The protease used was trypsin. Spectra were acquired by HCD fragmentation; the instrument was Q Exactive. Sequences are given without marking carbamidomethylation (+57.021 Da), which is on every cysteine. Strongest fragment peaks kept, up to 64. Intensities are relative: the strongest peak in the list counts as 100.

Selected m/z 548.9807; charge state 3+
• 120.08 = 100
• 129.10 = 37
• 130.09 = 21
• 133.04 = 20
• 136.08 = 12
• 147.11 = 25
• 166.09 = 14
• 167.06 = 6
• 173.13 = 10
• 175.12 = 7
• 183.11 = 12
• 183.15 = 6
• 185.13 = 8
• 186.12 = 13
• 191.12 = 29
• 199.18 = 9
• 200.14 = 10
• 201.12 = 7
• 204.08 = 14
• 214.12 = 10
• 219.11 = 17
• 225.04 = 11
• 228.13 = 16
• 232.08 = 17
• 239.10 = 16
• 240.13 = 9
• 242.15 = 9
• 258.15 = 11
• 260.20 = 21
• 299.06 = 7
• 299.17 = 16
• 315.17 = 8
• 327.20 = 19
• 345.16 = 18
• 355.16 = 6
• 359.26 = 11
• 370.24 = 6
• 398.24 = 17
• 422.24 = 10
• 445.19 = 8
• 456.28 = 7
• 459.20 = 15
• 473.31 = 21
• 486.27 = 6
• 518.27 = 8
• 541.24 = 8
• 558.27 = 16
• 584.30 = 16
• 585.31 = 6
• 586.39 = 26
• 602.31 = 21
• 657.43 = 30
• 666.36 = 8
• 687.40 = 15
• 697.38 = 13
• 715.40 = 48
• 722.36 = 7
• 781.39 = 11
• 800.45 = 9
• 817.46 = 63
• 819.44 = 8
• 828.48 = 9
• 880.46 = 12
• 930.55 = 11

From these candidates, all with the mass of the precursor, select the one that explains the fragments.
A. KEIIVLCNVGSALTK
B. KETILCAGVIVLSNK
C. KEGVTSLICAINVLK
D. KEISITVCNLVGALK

C - KEGVTSLICAINVLK. Matches among the b and y ions: 2 for A, 2 for B, 13 for C and 3 for D.

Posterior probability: 99%
Fragment assignments: y1+ (147.11), y2+ (260.20), y3+ (359.26), y4+ (473.31), y5+ (586.39), y6+ (657.43), y7+ (817.46), y8+ (930.55), b2+ (258.15), b3+ (315.17), b6+ (602.31), b7+ (715.40), b8+ (828.48), y1-H2O+ (129.10), y1-NH3+ (130.09), y4-NH3+ (456.28), b2-H2O+ (240.13), b6-H2O+ (584.30), b7-H2O+ (697.38), a7+ (687.40), int AIN (299.17), int INV (327.20), int AINV (398.24), int CAIN (459.20), immonium C(cam) (133.04)